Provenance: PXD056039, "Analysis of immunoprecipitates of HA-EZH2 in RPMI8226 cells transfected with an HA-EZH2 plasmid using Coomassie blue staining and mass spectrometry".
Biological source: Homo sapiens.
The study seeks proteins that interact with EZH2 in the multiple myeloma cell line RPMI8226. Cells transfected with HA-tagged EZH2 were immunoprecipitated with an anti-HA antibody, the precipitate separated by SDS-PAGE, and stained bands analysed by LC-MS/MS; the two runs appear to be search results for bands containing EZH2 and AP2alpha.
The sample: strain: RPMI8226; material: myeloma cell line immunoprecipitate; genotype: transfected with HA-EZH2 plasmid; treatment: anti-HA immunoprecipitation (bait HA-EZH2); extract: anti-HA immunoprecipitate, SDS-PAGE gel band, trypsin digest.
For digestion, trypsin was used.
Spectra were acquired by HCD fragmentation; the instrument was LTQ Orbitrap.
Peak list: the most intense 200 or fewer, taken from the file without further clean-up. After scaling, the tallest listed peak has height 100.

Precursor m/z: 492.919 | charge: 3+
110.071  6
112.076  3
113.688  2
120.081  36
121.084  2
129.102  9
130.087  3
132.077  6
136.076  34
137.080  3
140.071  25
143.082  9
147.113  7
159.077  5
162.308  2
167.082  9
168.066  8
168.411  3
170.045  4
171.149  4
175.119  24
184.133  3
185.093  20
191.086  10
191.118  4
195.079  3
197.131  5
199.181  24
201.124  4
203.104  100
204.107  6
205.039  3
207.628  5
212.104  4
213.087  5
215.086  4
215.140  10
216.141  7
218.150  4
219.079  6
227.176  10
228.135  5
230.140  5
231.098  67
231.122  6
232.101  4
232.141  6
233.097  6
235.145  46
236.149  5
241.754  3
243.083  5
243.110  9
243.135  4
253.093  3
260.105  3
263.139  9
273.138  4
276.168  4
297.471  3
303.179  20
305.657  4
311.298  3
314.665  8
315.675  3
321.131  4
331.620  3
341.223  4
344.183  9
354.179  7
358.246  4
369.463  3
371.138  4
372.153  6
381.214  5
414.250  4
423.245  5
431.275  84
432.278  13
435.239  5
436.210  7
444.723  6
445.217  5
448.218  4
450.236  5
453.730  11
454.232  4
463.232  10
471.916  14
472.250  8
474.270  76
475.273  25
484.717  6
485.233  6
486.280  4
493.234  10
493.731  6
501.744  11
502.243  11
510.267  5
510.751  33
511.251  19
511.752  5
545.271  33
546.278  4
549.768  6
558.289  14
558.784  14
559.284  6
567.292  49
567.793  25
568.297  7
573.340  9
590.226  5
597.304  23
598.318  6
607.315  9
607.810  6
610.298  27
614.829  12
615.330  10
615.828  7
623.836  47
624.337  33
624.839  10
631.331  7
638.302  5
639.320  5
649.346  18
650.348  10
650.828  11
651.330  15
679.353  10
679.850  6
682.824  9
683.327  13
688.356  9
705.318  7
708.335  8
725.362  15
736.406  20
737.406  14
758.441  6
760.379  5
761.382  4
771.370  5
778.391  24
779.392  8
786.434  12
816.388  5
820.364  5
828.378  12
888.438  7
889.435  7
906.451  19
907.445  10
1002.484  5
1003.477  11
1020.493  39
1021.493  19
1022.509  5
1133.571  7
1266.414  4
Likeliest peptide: TEILNQEW[Dioxidation]KQR
Reliability: strong, 90%
Calculated monoisotopic mass: 1475.7369 Da
Intensity explained: 50%
Backbone bonds with an ion: 10 of 10
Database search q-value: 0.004
Observed mass: 1475.735 Da
Residues whose order the peaks leave open: none
Identified fragments:
175.12	y1
199.18	int IL-CO
203.10	a2
204.11	a2 M+1
207.63	y3-NH3++
213.09	b2-H2O
215.14	int EI-CO
227.18	int IL
228.14	int LN
231.10	b2
232.10	b2 M+1
243.11	int NQ
243.14	int EI
303.18	y2
341.22	int ILN
344.18	b3
372.15	int NQE
414.25	y3-NH3
431.28	y3
432.28	y3 M+1
444.72	y6-H2O++
445.22	y6-NH3++
453.73	y6++
454.23	y6++ M+1
501.74	y7-H2O++
502.24	y7-H2O++ M+1
510.75	y7++
511.25	y7++ M+1
511.75	y7++ M+2
558.29	y8-H2O++
567.29	y8++
567.79	y8++ M+1
568.30	y8++ M+2
590.23	int NQEW[Dioxidation]
614.83	y9-H2O++
615.33	y9-H2O++ M+1
615.83	y9-H2O++ M+2
623.84	y9++
624.34	y9++ M+1
624.84	y9++ M+2
631.33	y4-H2O
649.35	y4
650.35	y4 M+1
679.35	y10-H2O++
679.85	y10-H2O++ M+1
688.36	y10++
760.38	y5-H2O
761.38	y5-H2O M+1
778.39	y5
779.39	y5 M+1
888.44	y6-H2O
889.44	y6-H2O M+1
906.45	y6
1002.48	y7-H2O
1003.48	y7-NH3
1020.49	y7
1021.49	y7 M+1
1133.57	y8